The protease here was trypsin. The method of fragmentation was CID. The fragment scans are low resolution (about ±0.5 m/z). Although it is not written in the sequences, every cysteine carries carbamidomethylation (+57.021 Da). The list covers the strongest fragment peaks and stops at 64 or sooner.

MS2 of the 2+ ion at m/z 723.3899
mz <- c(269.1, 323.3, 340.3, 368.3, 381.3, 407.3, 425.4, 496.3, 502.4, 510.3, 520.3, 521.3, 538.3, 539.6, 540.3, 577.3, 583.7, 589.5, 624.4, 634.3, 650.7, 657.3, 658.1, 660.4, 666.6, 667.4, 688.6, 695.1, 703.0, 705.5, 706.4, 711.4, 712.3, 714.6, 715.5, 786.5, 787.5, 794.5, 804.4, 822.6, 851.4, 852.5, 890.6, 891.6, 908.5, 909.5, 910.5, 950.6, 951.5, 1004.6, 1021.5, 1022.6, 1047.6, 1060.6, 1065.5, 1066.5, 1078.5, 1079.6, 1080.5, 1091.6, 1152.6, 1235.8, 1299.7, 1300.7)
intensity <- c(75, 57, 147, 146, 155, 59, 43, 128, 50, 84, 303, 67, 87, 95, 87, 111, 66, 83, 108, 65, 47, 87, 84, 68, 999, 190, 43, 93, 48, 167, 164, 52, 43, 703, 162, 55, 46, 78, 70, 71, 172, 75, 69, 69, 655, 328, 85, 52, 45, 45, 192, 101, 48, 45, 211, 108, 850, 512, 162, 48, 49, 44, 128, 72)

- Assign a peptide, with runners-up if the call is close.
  {"GGPGVGLGGGLKDSFK": "99%"}

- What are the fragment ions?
  269.1: b4 | 340.3: a5 | 368.3: b5 | 381.3: y3 | 407.3: b6-H2O | 496.3: y4 | 510.3: a7 | 520.3: b7-H2O | 538.3: b7 | 540.3: y11++ | 577.3: b8-H2O | 589.5: y12++ | 624.4: y5 | 634.3: b9-H2O | 666.6: y14++ | 695.1: y15++ | 714.6: parent-H2O++ | 794.5: y7 | 804.4: b11-H2O | 822.6: b11 | 851.4: y8 | 852.5: y8 iso1 | 890.6: y9-H2O | 908.5: y9 | 909.5: y9 iso1 | 950.6: b12 | 1004.6: y10-NH3 | 1021.5: y10 | 1022.6: y10 iso1 | 1047.6: b13-H2O | 1060.6: y11-H2O | 1065.5: b13 | 1066.5: b13 iso1 | 1078.5: y11 | 1079.6: y11 iso1 | 1152.6: b14 | 1299.7: b15 | 1300.7: b15 iso1

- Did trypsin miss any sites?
  1; cleavage was missed after K12.